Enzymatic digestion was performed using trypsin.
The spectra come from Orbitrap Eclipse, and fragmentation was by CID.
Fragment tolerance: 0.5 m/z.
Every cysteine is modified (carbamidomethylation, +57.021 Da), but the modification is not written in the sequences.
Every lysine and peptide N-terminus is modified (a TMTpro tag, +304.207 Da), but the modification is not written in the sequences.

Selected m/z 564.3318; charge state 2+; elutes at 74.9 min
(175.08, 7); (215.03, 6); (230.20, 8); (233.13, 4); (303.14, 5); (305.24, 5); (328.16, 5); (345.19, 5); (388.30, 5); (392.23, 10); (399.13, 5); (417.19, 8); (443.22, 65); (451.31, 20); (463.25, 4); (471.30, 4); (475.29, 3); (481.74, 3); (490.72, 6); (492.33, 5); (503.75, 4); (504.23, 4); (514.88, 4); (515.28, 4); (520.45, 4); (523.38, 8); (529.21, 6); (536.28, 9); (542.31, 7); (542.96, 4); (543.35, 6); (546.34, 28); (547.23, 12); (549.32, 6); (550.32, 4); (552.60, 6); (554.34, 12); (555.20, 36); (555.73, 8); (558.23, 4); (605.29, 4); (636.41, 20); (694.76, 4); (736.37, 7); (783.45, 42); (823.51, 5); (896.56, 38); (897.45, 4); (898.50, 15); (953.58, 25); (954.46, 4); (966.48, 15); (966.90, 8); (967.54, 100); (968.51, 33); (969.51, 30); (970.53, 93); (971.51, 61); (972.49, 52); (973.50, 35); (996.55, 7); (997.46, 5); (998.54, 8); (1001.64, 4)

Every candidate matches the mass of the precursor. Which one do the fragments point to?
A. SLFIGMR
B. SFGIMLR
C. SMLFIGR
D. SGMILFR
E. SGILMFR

Answer: C, SMLFIGR.

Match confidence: firm, 99%
Assigned peaks:
* 175.08 = y1
* 328.16 = y3-17
* 345.19 = y3
* 392.23 = b1
* 475.29 = y4-17
* 492.33 = y4
* 523.38 = b2
* 555.20 = precursor-18^2+
* 636.41 = b3
* 736.37 = y6
* 783.45 = b4
* 896.56 = b5
* 897.45 = b5 isotope
* 953.58 = b6
* 954.46 = b6 isotope